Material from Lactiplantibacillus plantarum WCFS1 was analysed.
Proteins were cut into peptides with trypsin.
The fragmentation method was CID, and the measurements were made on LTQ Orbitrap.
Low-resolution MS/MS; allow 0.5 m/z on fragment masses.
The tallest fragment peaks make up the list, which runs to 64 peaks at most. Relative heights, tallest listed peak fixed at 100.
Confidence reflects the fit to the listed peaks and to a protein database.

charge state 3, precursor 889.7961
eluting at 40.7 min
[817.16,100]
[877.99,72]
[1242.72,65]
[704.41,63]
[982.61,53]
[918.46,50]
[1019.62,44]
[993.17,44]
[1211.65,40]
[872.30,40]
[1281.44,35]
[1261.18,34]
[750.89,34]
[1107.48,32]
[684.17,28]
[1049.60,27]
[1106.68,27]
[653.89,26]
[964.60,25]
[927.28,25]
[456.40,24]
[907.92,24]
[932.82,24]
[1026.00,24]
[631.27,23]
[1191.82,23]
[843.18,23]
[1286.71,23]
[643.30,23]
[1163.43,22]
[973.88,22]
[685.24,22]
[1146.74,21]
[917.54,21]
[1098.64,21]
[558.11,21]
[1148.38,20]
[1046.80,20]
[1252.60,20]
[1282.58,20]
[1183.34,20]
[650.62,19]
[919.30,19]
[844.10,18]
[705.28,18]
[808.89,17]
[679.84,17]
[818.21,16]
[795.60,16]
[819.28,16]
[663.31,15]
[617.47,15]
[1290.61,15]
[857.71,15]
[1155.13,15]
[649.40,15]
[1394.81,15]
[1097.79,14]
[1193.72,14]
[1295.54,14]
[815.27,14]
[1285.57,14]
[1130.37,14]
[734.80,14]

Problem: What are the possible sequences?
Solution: PSTGLNLFNSNKLDFTTLSNEQVK, 0.99

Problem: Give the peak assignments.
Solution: {"617.47": "y5", "704.41": "y6", "817.16": "y7", "918.46": "y8", "1019.62": "y9", "1281.44": "y11", "1394.81": "y12", "993.17": "y17++", "1049.60": "y18++", "1106.68": "y19++", "1163.43": "y20++", "1191.82": "y21++", "1285.57": "y23++", "857.71": "y23+++", "456.40": "b5", "982.61": "b18++", "1026.00": "b19++", "1211.65": "b22++", "1261.18": "b23++", "705.28": "y6 isotope", "818.21": "y7 isotope", "919.30": "y8 isotope", "1282.58": "y11 isotope"}

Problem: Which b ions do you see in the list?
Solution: b5, b18, b19, b22 and b23.